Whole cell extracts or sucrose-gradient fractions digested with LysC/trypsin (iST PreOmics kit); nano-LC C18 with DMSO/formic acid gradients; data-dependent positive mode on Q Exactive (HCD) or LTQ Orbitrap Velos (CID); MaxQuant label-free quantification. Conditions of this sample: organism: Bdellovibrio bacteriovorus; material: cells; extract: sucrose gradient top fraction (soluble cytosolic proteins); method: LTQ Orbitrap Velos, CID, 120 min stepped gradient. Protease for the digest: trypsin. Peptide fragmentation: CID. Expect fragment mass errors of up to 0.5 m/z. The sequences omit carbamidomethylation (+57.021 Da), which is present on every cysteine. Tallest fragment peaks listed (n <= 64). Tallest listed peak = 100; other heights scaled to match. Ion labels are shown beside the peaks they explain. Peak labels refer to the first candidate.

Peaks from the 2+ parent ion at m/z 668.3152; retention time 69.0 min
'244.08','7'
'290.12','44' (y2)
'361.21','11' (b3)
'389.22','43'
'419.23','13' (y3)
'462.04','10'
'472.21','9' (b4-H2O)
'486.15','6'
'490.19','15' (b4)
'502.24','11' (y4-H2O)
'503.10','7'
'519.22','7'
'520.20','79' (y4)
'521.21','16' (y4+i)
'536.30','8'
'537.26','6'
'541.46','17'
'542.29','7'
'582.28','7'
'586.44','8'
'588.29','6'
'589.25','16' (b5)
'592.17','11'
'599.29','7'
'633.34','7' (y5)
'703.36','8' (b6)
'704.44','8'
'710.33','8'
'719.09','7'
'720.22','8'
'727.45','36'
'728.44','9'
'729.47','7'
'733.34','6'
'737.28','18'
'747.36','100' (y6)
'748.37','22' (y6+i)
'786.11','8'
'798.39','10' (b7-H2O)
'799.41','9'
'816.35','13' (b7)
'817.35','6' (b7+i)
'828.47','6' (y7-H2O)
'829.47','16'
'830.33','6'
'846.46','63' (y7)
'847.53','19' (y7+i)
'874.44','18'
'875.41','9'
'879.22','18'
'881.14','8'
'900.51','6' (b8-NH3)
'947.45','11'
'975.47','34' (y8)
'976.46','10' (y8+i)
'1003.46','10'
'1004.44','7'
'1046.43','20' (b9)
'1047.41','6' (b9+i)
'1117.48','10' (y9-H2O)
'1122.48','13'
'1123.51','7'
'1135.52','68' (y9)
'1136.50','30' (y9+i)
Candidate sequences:
1) TVCEVNLTEDR | 0.99
PTMs: only the fixed ones
Elemental formula: C53H90N16O22S
Explained intensity: 62%
Protein: FHA domain-containing protein (B9G79_15955, A0A1Z3NBW1)
Protein's organism: Bdellovibrio bacteriovorus
Observed mass: 1334.616 Da
Stretches of unproven order: T1-V2, D10-R11